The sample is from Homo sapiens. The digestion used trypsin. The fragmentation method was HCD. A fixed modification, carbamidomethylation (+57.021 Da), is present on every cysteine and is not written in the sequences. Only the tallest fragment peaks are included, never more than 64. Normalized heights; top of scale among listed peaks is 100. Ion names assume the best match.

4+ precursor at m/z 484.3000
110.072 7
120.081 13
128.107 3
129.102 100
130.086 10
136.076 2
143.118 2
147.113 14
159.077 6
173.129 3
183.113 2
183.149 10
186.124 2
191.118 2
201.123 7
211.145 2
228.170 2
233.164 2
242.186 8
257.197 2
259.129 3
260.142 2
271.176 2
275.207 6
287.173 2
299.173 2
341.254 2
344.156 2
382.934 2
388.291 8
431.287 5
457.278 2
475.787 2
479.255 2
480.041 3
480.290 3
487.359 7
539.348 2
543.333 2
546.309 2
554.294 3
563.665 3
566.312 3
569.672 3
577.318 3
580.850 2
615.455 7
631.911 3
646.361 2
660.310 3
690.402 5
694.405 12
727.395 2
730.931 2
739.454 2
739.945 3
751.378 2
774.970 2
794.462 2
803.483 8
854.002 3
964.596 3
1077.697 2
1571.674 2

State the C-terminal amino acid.
Lysine, written K.

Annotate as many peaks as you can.
y(1)	147.113
y(2)	275.207
y(3)	388.291
y(4)	487.359
y(5)	615.455
y(8)	964.596
y(9)	1077.697
y(9)²⁺	539.348
y(11)²⁺	631.911
y(13)²⁺	739.454
y(14)²⁺	774.970
y(15)²⁺	803.483
y(16)²⁺	854.002
y(16)³⁺	569.672
b(2)	228.170
b(5)	457.278
y(1)-H2O	129.102
y(1)-NH3	130.086
y(2)-H2O	257.197
y(13)-NH3²⁺	730.931
y(15)-H2O²⁺	794.462
b(2)-NH3	211.145
b(6)-NH3	554.294
precursor-NH3⁴⁺	480.041
int TGK	287.173
int KVL	341.254
int TGAN	344.156
imm(F)	120.081
precursor-NH3⁴⁺ iso1	480.290

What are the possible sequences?
KVTGANTGKIFAMKVLKK, 0.90

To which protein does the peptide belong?
Ribosomal protein S6 kinase beta-1 (RPS6KB1, P23443), residues 110 to 127.

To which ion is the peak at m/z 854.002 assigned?
The signal at m/z 854.002 is annotated y(16)²⁺: the last 16 residues (TGANTGKIFAMKVLKK), charge 2+.